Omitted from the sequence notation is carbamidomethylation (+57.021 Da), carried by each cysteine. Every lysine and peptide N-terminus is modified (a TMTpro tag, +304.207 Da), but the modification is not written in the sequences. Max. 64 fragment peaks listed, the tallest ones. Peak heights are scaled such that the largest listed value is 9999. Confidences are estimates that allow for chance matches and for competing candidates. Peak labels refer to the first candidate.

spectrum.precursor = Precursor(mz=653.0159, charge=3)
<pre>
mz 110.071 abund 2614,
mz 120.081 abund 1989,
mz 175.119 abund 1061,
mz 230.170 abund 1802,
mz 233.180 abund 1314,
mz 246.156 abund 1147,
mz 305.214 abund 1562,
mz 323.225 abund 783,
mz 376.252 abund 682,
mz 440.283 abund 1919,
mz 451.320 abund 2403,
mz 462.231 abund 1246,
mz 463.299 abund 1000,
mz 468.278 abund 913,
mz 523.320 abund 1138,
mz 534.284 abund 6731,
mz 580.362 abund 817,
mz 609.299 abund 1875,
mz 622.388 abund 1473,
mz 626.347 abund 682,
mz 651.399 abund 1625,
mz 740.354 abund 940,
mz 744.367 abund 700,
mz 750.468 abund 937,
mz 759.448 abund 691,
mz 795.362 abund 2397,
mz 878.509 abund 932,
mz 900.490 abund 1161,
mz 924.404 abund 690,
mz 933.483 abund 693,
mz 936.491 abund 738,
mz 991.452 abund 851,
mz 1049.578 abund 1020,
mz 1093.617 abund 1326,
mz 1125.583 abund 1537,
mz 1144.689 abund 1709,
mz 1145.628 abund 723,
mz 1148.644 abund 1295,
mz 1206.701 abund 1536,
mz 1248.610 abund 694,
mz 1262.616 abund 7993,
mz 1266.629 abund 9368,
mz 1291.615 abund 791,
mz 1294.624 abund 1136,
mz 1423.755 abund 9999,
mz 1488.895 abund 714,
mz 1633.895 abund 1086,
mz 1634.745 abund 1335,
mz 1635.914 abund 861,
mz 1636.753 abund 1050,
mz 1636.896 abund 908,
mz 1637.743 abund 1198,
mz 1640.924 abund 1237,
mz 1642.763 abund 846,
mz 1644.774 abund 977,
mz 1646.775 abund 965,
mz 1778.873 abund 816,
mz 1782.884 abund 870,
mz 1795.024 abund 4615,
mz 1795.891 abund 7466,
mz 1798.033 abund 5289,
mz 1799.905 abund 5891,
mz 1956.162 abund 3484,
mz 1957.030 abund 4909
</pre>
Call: none found
Neutral mass: 1956.026 Da

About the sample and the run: This one is from Rattus norvegicus. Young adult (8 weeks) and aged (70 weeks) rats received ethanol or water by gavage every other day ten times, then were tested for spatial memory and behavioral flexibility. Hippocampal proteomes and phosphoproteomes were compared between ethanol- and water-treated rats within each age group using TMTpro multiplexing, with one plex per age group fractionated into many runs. Recorded for this sample: material: hippocampus; time: aged (70 weeks old at start); tmt mix: ethanol gavage and water gavage rats; fraction: 20. Proteolysis: trypsin. The experiment used Q Exactive HF as its mass spectrometer.